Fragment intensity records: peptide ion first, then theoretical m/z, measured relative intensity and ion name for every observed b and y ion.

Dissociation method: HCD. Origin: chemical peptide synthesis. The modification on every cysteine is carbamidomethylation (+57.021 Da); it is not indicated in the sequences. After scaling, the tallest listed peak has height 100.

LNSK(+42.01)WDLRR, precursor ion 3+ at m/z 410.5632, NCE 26
175.1190	5	y(1)+
222.6557	18	y(3)++
228.1343	5	b(2)+
373.2088	5	y(5)++
444.3041	4	y(3)+
458.2616	7	y(6)++
501.7776	74	y(7)++
558.7991	100	y(8)++

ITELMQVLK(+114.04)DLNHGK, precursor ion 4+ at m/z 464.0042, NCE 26
147.1128	3	y(1)+
204.1343	5	y(2)+
215.1390	26	b(2)+
341.1932	6	y(3)+
344.1816	28	b(3)+
346.8612	7	y(8)+++
379.8840	5	y(9)+++
455.2361	12	y(4)+
457.2657	34	b(4)+
463.2462	34	y(7)++
466.2504	7	y(11)+++
503.9451	3	y(12)+++
519.7881	100	y(8)++
568.3202	9	y(5)+
569.3224	83	y(9)++
580.6418	25	y(14)+++
588.3062	16	b(5)+
633.3517	45	y(10)++
683.3471	17	y(6)+
698.8719	48	y(11)++
699.8867	12	b(11)++
716.3647	12	b(6)+
755.4139	71	y(12)++
756.9081	3	b(12)++
819.9352	8	y(13)++
925.4850	11	y(7)+
1038.5691	6	y(8)+

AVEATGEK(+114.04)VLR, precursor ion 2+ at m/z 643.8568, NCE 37
171.1128	73	b(2)+
175.1190	32	y(1)+
288.2030	18	y(2)+
300.1554	33	b(3)+
371.1925	6	b(4)+
379.7296	3	y(5)++
387.2714	16	y(3)+
408.2403	6	y(6)++
458.7642	13	y(7)++
472.2402	2	b(5)+
494.2827	2	y(8)++
629.4093	34	y(4)+
758.4519	21	y(5)+
815.4734	99	y(6)+
916.5211	100	y(7)+
987.5582	87	y(8)+
1116.6007	88	y(9)+

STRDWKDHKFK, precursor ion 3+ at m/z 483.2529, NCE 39
147.1128	25	y(1)+
189.0870	7	b(2)+
280.1712	8	y(4)++
294.1812	22	y(2)+
337.6847	3	y(5)++
345.1881	12	b(3)+
422.2762	11	y(3)+
445.2118	5	b(7)++
460.2150	100	b(4)+
494.7718	3	y(7)++
513.7412	17	b(8)++
559.3351	12	y(4)+
577.7887	13	b(9)++
646.2944	13	b(5)+
651.3229	6	b(10)++
674.3621	16	y(5)+
774.3893	10	b(6)+
802.4570	4	y(6)+
889.4163	27	b(7)+
1026.4752	6	b(8)+

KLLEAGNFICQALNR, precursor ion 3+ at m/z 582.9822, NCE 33
175.1190	9	y(1)+
242.1863	1	b(2)+
289.1619	10	y(2)+
355.2704	3	b(3)+
363.7109	1	b(7)++
381.1898	11	y(6)++
402.2459	18	y(3)+
437.2451	7	b(8)++
473.2831	29	y(4)+
484.3130	3	b(4)+
555.3501	4	b(5)+
601.3416	33	y(5)+
612.3715	4	b(6)+
726.4145	30	b(7)+
761.3723	100	y(6)+
873.4828	38	b(8)+
986.5670	7	b(9)+

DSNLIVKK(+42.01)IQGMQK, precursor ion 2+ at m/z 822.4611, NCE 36
147.1128	19	y(1)+
203.0663	13	b(2)+
275.1714	12	y(2)+
317.1092	100	b(3)+
406.2119	8	y(3)+
430.1932	87	b(4)+
463.2333	33	y(4)+
470.7767	2	b(8)++
501.7919	6	y(8)++
543.2773	16	b(5)+
551.3260	5	y(9)++
591.2919	26	y(5)+
607.8681	2	y(10)++
642.3457	6	b(6)+
704.3760	33	y(6)+
874.4815	35	y(7)+
940.5462	16	b(8)+
1002.5765	40	y(8)+
1053.6302	3	b(9)+
1101.6449	52	y(9)+
1214.7289	19	y(10)+

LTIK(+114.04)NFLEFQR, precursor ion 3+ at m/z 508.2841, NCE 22
175.1190	4	y(1)+
215.1390	25	b(2)+
225.6266	3	y(3)++
290.1479	2	y(4)++
303.1775	5	y(2)+
342.7056	1	b(5)++
346.6899	6	y(5)++
416.2398	10	b(6)++
420.2242	3	y(6)++
450.2459	35	y(3)+
472.7818	12	b(7)++
477.2456	2	y(7)++
537.3031	5	b(8)++
570.3610	3	b(4)+
579.2885	100	y(4)+
598.3146	20	y(8)++
654.8566	83	y(9)++
684.4039	4	b(5)+
692.3726	25	y(5)+
705.3804	25	y(10)++
831.4723	15	b(6)+
839.4410	3	y(6)+
944.5564	3	b(7)+
953.4839	3	y(7)+

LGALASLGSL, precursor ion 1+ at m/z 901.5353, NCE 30
132.1019	11	y(1)+
171.1128	13	b(2)+
219.1339	12	y(2)+
242.1499	100	b(3)+
276.1554	26	y(3)+
355.2340	39	b(4)+
389.2395	13	y(4)+
426.2711	32	b(5)+
476.2715	27	y(5)+
513.3031	57	b(6)+
547.3086	13	y(6)+
626.3872	16	b(7)+
660.3926	5	y(7)+
683.4086	12	b(8)+
770.4407	9	b(9)+

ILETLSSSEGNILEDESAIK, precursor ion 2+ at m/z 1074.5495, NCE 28
147.1128	23	y(1)+
227.1754	78	b(2)+
260.1969	17	y(2)+
331.2340	16	y(3)+
356.2180	38	b(3)+
418.2660	36	y(4)+
457.2657	89	b(4)+
547.3086	34	y(5)+
570.3497	39	b(5)+
657.3818	15	b(6)+
662.3356	51	y(6)+
744.4138	7	b(7)+
791.3781	61	y(7)+
831.4458	2	b(8)+
846.4203	3	y(16)++
896.9442	4	y(17)++
904.4622	100	y(8)+
960.4884	10	b(9)+
961.4655	8	y(18)++
1017.5463	29	y(9)+
1131.5892	33	y(10)+
1188.6107	97	y(11)+
1244.6368	18	b(12)+
1317.6532	36	y(12)+
1404.6853	45	y(13)+
1491.7173	44	y(14)+
1578.7494	51	y(15)+
1691.8334	7	y(16)+

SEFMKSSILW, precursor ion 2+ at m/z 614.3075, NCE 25
205.0972	100	y(1)+
217.0819	32	b(2)+
318.1812	41	y(2)+
364.1503	16	b(3)+
455.7206	2	b(8)++
495.1908	4	b(4)+
506.2702	3	y(8)++
512.2626	2	b(9)++
623.2858	4	b(5)+
710.3178	5	b(6)+
733.4243	13	y(6)+
797.3498	9	b(7)+
864.4648	17	y(7)+
910.4339	51	b(8)+
1011.5332	43	y(8)+
1023.5179	77	b(9)+